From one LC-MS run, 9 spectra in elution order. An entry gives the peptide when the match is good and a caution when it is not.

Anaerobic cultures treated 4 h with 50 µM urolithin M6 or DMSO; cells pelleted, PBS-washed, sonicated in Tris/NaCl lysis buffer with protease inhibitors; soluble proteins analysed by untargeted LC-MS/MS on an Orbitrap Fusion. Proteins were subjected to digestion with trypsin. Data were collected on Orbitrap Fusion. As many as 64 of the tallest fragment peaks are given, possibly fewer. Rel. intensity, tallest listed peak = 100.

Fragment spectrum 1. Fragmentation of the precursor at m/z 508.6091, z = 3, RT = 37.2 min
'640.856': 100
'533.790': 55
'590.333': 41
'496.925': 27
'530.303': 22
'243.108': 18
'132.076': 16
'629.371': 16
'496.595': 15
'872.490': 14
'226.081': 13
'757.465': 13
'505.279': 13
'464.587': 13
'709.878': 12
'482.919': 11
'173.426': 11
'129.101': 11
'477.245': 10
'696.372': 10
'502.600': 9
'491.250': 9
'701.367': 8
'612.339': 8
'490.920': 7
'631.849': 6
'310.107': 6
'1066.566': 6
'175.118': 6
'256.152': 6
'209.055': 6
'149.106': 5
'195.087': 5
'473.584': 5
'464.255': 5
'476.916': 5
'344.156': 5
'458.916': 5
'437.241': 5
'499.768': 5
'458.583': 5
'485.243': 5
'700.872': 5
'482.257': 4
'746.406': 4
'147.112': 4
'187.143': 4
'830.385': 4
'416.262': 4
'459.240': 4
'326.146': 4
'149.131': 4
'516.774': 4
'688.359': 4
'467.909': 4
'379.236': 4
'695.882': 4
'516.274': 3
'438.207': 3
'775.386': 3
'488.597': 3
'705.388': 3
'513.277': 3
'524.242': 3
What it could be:
1. NQTIGHDKVNQLR with an M+1 precursor, almost certain
Explained intensity: 58%; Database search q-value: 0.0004; Order not fixed by the main ion series: N1-Q2, Q11-L12
Annotated peaks: 640.856 [y11++], 533.790 [y9++], 590.333 [y10++], 530.303 [y4], 243.108 [b2], 629.371 [y5], 872.490 [y7], 226.081 [b2-NH3], 757.465 [y6], 505.279 [y8++], 696.372 [y12-NH3++], 502.600 [parent-NH3+++], 612.339 [y5-NH3], 631.849 [y11-H2O++], 1066.566 [y9], 175.118 [y1], 195.087 [int. GH], 344.156 [b3], 416.262 [y3], 326.146 [b3-H2O], 379.236 [y6++], 695.882 [y12-H2O++], 438.207 [int. GHDK], 513.277 [y4-NH3]

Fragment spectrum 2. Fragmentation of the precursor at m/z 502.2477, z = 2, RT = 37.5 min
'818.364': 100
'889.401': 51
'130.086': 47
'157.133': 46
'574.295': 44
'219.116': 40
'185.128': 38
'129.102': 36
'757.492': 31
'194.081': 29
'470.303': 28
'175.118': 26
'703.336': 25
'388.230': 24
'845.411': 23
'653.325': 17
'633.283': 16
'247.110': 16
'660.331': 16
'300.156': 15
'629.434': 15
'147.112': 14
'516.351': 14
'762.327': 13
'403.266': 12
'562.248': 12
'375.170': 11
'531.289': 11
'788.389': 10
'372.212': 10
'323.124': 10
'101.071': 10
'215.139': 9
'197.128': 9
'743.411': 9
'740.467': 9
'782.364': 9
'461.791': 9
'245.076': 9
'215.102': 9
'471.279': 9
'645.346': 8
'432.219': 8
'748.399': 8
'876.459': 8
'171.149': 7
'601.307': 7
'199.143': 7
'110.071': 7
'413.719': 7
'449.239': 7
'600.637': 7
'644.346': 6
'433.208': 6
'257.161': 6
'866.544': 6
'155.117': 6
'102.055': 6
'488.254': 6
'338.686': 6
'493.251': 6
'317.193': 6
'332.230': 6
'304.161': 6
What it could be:
1. IADEADAAAR with an M+1 precursor, almost certain
Explained intensity: 37%; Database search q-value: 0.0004; Order not fixed by the main ion series: A5-D6
Annotated peaks: 818.364 [y8], 889.401 [y9], 157.133 [a2], 574.295 [y6], 185.128 [b2], 175.118 [y1], 703.336 [y7], 388.230 [y4], 300.156 [b3], 102.055 [immonium E], 317.193 [y3]

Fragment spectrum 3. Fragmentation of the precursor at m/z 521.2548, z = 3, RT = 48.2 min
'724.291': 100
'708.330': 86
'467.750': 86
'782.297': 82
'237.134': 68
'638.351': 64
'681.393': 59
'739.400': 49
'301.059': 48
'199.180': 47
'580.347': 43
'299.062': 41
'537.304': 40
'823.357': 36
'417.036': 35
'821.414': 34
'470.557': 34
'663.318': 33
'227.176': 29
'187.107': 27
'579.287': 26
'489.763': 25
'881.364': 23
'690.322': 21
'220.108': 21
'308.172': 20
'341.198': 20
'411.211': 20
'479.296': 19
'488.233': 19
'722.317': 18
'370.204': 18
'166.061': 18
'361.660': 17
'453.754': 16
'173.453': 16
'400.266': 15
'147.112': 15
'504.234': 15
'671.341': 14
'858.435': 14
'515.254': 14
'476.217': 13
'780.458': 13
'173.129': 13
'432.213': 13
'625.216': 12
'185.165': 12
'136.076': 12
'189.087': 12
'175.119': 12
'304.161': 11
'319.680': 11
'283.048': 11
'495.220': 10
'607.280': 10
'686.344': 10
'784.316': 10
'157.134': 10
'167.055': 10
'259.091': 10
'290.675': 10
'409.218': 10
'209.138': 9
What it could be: unknown

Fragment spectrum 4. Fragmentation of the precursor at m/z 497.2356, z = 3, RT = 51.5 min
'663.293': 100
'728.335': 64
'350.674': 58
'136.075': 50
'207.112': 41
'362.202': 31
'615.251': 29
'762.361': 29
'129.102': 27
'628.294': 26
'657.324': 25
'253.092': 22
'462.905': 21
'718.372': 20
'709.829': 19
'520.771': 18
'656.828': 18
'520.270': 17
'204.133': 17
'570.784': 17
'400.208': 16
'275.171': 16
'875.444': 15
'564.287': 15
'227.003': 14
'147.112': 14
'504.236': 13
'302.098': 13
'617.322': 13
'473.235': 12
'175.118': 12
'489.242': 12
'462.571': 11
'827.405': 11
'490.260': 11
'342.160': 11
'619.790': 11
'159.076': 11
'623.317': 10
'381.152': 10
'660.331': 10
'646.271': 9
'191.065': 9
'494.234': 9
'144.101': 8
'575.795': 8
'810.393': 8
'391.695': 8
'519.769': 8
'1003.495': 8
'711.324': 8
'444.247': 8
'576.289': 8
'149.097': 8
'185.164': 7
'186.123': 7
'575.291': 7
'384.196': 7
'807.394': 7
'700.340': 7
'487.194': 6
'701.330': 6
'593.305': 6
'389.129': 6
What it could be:
1. AYDHQLVDQSAS[Formyl]K, less likely
2. AYDHQLVDQS[Formyl]ASK, less likely
The fragments leave the site open.
Annotated peaks (best match): 663.293 [y6], 728.335 [b6], 136.075 [immonium Y], 207.112 [a2], 615.251 [b5], 762.361 [y7], 129.102 [y1-H2O], 628.294 [y11++], 253.092 [int. DH], 709.829 [y12++], 570.784 [y10++], 875.444 [y8], 147.112 [y1], 827.405 [b7], 619.790 [y11-NH3++], 159.076 [int. SA], 381.152 [int. DHQ], 646.271 [y6-NH3], 494.234 [int. DHQL], 1003.495 [y9], 700.340 [a6], 487.194 [b4]

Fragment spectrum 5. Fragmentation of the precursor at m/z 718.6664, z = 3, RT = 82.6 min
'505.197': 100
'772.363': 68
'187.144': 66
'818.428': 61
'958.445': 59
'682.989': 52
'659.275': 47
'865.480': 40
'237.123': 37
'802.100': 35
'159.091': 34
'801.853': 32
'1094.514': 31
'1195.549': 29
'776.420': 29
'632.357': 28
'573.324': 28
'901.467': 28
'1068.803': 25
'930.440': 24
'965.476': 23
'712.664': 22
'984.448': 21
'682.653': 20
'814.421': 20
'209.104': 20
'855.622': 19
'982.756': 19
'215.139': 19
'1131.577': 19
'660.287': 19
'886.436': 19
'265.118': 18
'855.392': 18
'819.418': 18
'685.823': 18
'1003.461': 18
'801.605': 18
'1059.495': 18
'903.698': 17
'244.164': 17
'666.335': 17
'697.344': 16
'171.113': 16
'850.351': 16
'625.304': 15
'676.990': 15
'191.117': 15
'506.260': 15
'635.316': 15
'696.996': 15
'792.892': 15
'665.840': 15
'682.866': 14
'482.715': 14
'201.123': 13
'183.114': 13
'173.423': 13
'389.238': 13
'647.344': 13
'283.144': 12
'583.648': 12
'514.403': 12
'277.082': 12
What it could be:
1. SREGNDLWTEM[Oxidation]GESGVLEK with an M+1 precursor, highly likely
Explained intensity: 29%; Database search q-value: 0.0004; Order not fixed by the main ion series: S1-D6, G12-E13, S14-V16, L17-K19
Annotated peaks: 772.363 [b7], 818.428 [y8], 958.445 [b8], 659.275 [b6], 159.091 [immonium W], 1094.514 [y10], 1195.549 [y11], 632.357 [y6], 901.467 [y9-CH4SO], 965.476 [y9], 712.664 [parent-NH3+++], 1059.495 [b9], 389.238 [y3]

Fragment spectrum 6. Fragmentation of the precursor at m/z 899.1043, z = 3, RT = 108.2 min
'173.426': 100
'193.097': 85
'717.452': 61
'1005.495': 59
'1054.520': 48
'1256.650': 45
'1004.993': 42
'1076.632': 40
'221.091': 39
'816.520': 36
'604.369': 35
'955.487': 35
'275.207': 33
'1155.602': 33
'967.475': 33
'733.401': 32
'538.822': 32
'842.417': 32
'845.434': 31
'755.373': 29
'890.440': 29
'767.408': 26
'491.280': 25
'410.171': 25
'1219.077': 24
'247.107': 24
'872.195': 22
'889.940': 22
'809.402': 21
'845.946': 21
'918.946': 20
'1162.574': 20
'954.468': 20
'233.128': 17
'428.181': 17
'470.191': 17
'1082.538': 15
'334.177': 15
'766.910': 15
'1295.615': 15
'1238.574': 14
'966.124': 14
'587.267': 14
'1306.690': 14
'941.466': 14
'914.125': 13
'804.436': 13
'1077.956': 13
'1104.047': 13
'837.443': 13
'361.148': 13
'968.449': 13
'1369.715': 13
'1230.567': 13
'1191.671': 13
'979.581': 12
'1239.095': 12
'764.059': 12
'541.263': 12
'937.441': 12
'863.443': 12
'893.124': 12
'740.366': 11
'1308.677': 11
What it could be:
1. TGVDDVVTAGDQIQNVDYAPFEGRK with an M+1 precursor, highly likely
Explained intensity: 23%; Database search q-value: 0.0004; Order not fixed by the main ion series: T1-V3, D11-Q14, N15-V16, D17-Y18, P20-K25
Annotated peaks: 1005.495 [y18++ M+1], 1054.520 [y19++], 1004.993 [y18++], 733.401 [y6], 890.440 [y15++], 1219.077 [y22++], 918.946 [y16++], 954.468 [y17++], 470.191 [b5-H2O], 1082.538 [y9], 1295.615 [y11], 587.267 [b6], 804.436 [y7], 1104.047 [y20++]

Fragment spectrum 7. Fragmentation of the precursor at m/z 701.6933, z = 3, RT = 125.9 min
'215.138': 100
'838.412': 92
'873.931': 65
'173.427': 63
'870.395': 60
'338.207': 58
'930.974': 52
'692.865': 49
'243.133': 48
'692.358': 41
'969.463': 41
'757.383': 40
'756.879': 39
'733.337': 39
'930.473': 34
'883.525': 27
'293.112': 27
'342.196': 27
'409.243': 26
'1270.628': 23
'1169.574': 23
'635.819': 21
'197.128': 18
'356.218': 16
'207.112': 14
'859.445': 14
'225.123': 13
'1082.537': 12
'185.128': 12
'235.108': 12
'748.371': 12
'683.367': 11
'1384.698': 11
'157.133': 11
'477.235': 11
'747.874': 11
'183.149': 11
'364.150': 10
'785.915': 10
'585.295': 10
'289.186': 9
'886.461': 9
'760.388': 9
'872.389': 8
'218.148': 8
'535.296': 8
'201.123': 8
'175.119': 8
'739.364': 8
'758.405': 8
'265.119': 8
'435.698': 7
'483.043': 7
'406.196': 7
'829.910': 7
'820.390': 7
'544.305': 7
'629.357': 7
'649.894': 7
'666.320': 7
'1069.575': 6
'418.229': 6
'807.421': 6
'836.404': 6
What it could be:
1. EILAYELTSLVHGEEEAAK with an M+1 precursor, almost certain
Explained intensity: 77%; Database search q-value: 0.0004; Order not fixed by the main ion series: E1-I2, G13-E15, A18-K19
Annotated peaks: 215.138 [a2], 838.412 [y15++], 873.931 [y16++], 870.395 [y8], 338.207 [b3-H2O], 930.974 [y17++ M+1], 692.865 [y13++ M+1], 243.133 [b2], 692.358 [y13++], 969.463 [y9], 757.383 [y14++ M+1], 756.879 [y14++], 733.337 [y7], 930.473 [y17++], 293.112 [int. YE], 409.243 [b4-H2O], 1270.628 [y12], 1169.574 [y11], 635.819 [y12++], 356.218 [b3], 207.112 [int. AY-CO], 225.123 [b2-H2O], 1082.537 [y10], 185.128 [int. LA], 235.108 [int. AY], 748.371 [y14-NH3++], 157.133 [int. LA-CO], 477.235 [int. LAYE], 747.874 [y14-H2O++], 364.150 [int. AYE], 585.295 [y11++], 289.186 [y3], 218.148 [y2], 201.123 [y2-NH3], 265.119 [int. YE-CO], 435.698 [y8++], 406.196 [int. YEL], 418.229 [y4]

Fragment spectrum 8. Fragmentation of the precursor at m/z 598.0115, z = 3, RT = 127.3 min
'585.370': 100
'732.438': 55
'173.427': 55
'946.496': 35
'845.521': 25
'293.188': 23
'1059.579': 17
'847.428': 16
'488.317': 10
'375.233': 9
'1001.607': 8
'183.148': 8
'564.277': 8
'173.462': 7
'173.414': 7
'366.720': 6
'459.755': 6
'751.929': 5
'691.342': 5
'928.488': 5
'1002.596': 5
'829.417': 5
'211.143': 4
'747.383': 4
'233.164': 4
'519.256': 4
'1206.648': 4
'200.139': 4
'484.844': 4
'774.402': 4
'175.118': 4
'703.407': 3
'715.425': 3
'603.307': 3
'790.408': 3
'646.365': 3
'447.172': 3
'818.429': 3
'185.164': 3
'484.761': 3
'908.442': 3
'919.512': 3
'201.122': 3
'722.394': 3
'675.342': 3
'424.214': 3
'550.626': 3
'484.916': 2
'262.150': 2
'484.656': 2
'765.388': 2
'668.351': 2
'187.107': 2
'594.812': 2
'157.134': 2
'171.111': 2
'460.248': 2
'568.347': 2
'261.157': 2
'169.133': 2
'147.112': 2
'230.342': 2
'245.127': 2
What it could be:
1. AKFGDATVGVIFPILSR with an M+1 precursor, almost certain
Explained intensity: 69%; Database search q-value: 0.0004; Order not fixed by the main ion series: A1-K2, F3-D5, A6-T7
Annotated peaks: 585.370 [y5], 732.438 [y6], 946.496 [b10], 845.521 [y7], 293.188 [y5++], 1059.579 [b11], 847.428 [b9], 488.317 [y4], 375.233 [y3], 1001.607 [y9], 183.148 [int. PI-CO], 366.720 [y6++], 691.342 [b7], 928.488 [b10-H2O], 829.417 [b9-H2O], 211.143 [int. PI], 233.164 [int. IF-CO], 519.256 [b5], 1206.648 [b12], 200.139 [b2], 175.118 [y1], 790.408 [b8], 201.122 [int. TV], 424.214 [b9++], 262.150 [y2], 568.347 [y5-NH3], 261.157 [int. IF], 245.127 [int. FP]

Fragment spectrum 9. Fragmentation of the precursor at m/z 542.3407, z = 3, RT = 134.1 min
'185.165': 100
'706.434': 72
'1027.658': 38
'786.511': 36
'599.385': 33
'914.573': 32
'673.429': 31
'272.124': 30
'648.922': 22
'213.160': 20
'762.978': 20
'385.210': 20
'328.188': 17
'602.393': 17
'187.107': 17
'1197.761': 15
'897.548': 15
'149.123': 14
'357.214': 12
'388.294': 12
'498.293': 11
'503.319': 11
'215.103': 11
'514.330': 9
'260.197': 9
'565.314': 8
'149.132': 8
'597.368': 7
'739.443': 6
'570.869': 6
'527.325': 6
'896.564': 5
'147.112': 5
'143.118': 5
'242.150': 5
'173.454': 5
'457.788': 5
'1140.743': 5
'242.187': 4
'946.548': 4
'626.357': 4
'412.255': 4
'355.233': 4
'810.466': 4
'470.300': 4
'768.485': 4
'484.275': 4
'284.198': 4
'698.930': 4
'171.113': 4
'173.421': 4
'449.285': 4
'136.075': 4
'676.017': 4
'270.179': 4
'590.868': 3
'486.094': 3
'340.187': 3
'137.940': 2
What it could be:
1. VIDVGLLQLAVDKLK with an M+1 precursor, almost certain
Explained intensity: 87%; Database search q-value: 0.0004; Order not fixed by the main ion series: none
Annotated peaks: 185.165 [a2], 706.434 [y13++], 1027.658 [y9], 786.511 [y7], 599.385 [y11++], 914.573 [y8], 673.429 [y6], 272.124 [int. DVG], 648.922 [y12++], 213.160 [b2], 762.978 [y14++], 385.210 [int. IDVG], 328.188 [b3], 602.393 [y5], 187.107 [int. DV-CO], 1197.761 [y11], 897.548 [y8-NH3], 357.214 [int. DKL], 388.294 [y3], 503.319 [y4], 215.103 [int. DV], 514.330 [y9++], 260.197 [y2], 597.368 [b6], 739.443 [b14++], 570.869 [y10++], 896.564 [y8-H2O], 147.112 [y1], 143.118 [int. GL-CO], 242.150 [int. LQ], 457.788 [y8++], 1140.743 [y10], 242.187 [y2-H2O], 412.255 [int. GLLQ], 355.233 [int. LLQ], 484.275 [b5], 284.198 [int. GLL], 171.113 [int. GL], 590.868 [y11-NH3++]